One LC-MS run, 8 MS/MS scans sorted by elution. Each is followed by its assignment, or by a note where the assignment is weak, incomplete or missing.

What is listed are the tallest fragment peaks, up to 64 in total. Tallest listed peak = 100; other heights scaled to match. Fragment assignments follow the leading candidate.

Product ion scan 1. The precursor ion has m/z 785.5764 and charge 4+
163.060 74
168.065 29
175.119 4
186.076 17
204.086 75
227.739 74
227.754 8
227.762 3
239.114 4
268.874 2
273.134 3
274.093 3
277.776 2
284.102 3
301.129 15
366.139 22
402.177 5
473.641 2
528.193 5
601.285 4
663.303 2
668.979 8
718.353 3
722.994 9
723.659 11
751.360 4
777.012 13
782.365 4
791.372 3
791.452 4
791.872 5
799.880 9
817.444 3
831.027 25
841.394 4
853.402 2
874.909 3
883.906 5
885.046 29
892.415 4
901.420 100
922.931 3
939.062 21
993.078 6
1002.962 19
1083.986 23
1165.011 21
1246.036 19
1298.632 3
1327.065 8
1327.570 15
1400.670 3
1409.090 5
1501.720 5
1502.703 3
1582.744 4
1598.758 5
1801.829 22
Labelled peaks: y1 +R (175.12); y7 (817.44); y11 (1298.63); y12^2 +H (718.35); b2 +YH (301.13); b3 +T (402.18); a2 (273.13); ox HexNAc-2H2O (168.07); ox HexNAc-H2O (186.08); ox HexNAc (204.09); ox HexHexNAc (366.14); ox Hex2HexNAc (528.19); Y1^3 (601.29); Y2^3 (668.98); Y3^3 (722.99); Y4^3 (777.01); Y0^2 (799.88); Y5^3 (831.03); Y1^2 (901.42); Y2^2 (1002.96); Y3^2 (1083.99); Y4^2 (1165.01); Y5^2 (1246.04); Y0 (1598.76); Y1 (1801.83); int. HT (239.11)
Proposed sequence: YHTHEN(+1540.53)GTLEIER, probability 0.90
Formula: C126H199N23O69

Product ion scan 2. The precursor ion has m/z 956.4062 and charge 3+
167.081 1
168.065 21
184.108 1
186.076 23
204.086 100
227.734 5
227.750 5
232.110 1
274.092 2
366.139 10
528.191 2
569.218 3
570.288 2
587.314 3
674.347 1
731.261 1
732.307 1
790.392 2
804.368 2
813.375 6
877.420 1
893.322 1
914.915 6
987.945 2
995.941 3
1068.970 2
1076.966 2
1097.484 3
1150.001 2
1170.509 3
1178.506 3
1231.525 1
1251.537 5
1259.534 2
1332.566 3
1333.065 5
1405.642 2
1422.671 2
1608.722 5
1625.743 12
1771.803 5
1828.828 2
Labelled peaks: no ion series assigned
Proposed sequence: unknown

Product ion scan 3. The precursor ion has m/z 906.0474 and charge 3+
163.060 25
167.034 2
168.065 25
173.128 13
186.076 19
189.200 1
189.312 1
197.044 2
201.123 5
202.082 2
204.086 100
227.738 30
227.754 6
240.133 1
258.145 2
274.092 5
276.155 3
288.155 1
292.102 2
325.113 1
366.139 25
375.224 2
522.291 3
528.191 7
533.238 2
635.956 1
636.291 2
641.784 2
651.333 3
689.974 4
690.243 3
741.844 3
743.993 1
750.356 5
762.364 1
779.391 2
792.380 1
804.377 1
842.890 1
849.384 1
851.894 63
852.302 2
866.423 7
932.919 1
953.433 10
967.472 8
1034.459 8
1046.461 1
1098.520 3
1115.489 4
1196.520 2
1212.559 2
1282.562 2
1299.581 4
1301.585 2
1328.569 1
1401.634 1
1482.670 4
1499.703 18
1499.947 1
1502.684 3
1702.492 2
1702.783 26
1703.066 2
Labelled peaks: y2 +EK (276.16); y3 +V (375.22); y4 +F (522.29); y5 +E (651.33); y6 +Q (779.39); y7 +S (866.42); y8 +T (967.47); y9 +M (1098.52); y10 +N (1212.56); y11 +S (1299.58); b2 +SI (201.12); b3 +S (288.16); b5 +NM (533.24); b8 +TSQ (849.38); y2-H2O (258.15); y6-NH3 (762.36); y11-NH3 (1282.56); y11-NH3^2 (641.78); a2 (173.13); ox HexNAc-2H2O (168.07); ox HexNAc-H2O (186.08); ox HexNAc (204.09); ox HexHexNAc (366.14); ox Hex2HexNAc (528.19); Y2^3 (635.96); Y3^3 (689.97); Y4^3 (743.99); Y0^2 (750.36); Y1^2 (851.89); Y2^2 (953.43); Y3^2 (1034.46); Y4^2 (1115.49); Y5^2 (1196.52); Y0 (1499.70); Y1 (1702.78); int. SN (202.08); Y2^3 13C (636.29)
Proposed sequence: SISNMTSQEFVEK carrying about 1216 Da of N-glycan of unsettled composition, probability 0.90

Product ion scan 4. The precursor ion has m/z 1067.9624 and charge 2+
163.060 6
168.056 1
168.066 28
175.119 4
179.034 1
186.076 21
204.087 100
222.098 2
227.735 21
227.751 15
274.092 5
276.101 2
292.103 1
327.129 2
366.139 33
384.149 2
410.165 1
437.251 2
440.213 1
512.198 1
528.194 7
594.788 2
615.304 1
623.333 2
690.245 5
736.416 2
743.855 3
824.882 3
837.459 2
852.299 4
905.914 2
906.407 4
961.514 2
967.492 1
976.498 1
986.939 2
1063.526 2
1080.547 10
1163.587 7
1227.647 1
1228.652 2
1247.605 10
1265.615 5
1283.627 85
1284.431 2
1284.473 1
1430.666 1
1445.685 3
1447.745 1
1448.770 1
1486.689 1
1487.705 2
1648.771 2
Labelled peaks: y1 +R (175.12); y3 +YV (437.25); y4 +W (623.33); y5 +I (736.42); y6 +T (837.46); b3-H2O (327.13); b4-H2O (440.21); ox HexNAc-2H2O (168.07); ox HexNAc-H2O (186.08); ox HexNAc (204.09); ox HexHexNAc (366.14); ox Hex2HexNAc (528.19); Y2^2 (743.86); Y3^2 (824.88); Y4^2 (905.91); Y5^2 (986.94); Y0 (1080.55); Y1 (1283.63); Y3 (1648.77)
Proposed sequence: NETIWYVR plus an N-glycan near 1054 Da; its composition is open, probability 0.90

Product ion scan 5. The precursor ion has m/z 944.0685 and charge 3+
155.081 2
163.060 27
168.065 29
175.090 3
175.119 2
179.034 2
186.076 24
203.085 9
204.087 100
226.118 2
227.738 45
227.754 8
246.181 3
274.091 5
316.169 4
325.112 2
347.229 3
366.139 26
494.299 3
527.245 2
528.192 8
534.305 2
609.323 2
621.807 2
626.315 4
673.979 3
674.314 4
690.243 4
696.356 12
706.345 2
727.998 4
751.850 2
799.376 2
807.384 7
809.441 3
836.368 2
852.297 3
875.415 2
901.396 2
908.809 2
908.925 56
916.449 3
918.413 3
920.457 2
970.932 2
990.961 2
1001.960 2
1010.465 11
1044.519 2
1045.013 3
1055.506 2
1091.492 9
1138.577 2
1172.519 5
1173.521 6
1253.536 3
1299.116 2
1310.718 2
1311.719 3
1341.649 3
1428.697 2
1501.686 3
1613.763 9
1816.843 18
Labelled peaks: y2 +VK (246.18); y3 +T (347.23); y4 +F (494.30); y5 +D (609.32); y6 +S (696.36); y7 +I (809.44); y10 +TNN (1138.58); y12^2 +LC(+57.02) (706.35); b2 +MA (203.09); b3 +L (316.17); b8 (918.41); b8-NH3 (901.40); a2 (175.09); ox HexNAc-2H2O (168.07); ox HexNAc-H2O (186.08); ox HexNAc (204.09); ox HexHexNAc (366.14); ox Hex2HexNAc (528.19); Y2^3 (673.98); Y3^3 (728.00); Y0^2 (807.38); Y1^2 (908.93); Y2^2 (1010.47); Y3^2 (1091.49); Y4^2 (1172.52); Y5^2 (1253.54); Y0 (1613.76); Y1 (1816.84); Y2^3 13C (674.31)
Proposed sequence: MALC(+57.02)TNNISDFTVK plus an N-glycan near 1216 Da; its composition is open, probability 0.90

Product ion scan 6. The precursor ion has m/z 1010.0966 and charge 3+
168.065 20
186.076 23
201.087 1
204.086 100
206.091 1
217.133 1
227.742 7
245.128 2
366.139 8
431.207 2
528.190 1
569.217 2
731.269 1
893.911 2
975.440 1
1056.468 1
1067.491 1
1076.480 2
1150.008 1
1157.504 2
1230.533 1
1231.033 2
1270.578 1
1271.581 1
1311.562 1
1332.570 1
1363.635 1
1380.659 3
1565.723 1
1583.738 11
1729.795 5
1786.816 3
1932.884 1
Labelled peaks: y9 (1067.49); b2 +EA (201.09); b9 (1076.48); ox HexNAc-2H2O (168.07); ox HexNAc-H2O (186.08); ox HexNAc (204.09); ox HexHexNAc (366.14); ox Hex2HexNAc (528.19); Y2^2 (893.91); Y0 (1380.66); Y1 (1583.74); Y1+Fuc (1729.80); Y2 (1786.82); Y2+Fuc (1932.88); int. PF-CO (217.13); int. PF (245.13); int. PFW (431.21)
Proposed sequence: EALPFWMN(+1647.61)STGK, probability 0.90
Formula: C127H198N20O62S

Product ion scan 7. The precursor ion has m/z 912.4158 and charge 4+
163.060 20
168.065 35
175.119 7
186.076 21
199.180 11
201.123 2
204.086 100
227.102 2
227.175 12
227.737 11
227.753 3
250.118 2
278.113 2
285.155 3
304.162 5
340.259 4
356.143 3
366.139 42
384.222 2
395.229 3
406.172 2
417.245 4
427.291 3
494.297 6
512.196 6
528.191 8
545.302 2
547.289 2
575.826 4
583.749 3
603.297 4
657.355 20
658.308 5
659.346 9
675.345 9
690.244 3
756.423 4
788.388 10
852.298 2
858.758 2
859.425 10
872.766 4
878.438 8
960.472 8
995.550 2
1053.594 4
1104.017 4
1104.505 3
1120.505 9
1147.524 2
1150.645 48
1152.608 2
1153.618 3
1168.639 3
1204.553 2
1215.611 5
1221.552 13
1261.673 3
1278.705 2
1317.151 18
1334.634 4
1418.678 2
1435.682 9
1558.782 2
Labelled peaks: y1 +R (175.12); y2 +E (304.16); y3 +L (417.25); y4 +Q (545.30); y5 +N (659.35); y6 +E (788.39); y7 +A (859.43); y8 +T (960.47); y9 +C(+57.02) (1120.51); y10 +T (1221.55); y11 +L (1334.63); y12 +T (1435.68); b2 +II (227.18); b3 +I (340.26); b4 +S (427.29); a2 (199.18); ox HexNAc-2H2O (168.07); ox HexNAc-H2O (186.08); ox HexNAc (204.09); ox HexHexNAc (366.14); ox Hex2HexNAc (528.19); Y1^3 (878.44); Y0^2 (1215.61); Y1^2 (1317.15); int. IS (201.12); int. PE (227.10); int. PEE (356.14)
Proposed sequence: IIISPEENVTLTC(+57.02)TAENQLER plus an N-glycan near 1216 Da; its composition is open, probability 0.90

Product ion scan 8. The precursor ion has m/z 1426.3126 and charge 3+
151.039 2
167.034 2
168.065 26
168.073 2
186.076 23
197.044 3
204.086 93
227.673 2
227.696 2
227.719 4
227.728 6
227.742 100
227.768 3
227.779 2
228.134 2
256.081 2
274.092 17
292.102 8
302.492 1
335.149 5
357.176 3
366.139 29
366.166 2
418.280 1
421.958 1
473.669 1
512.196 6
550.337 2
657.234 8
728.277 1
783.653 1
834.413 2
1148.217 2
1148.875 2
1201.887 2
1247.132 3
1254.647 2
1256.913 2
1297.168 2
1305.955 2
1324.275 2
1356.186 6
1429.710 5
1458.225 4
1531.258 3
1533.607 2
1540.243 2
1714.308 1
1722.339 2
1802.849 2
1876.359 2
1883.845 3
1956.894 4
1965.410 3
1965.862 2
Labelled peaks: no ion series assigned
Proposed sequence: not identified

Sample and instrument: Protein cleavage by trypsin. These are HCD spectra.